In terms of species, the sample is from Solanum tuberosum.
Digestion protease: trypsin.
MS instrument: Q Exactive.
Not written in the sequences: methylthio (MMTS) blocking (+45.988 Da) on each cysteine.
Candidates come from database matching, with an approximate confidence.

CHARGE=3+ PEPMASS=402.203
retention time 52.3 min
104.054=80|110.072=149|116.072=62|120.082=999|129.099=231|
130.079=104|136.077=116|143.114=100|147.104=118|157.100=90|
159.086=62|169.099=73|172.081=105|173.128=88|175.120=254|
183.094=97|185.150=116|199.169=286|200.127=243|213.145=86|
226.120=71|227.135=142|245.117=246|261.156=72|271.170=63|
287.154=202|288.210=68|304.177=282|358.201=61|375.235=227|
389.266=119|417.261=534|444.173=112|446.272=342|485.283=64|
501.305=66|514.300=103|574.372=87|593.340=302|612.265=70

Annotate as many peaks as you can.
175.120 y1 +R, 375.235 y3 +SI, 446.272 y4 +A, 593.340 y5 +F, 444.173 b4, 612.265 b6 +PA, 120.082 F immonium

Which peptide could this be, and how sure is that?
AQEDPAFASIR - firm

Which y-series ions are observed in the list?
y1, y3, y4 and y5.

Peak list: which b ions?
b4 and b6.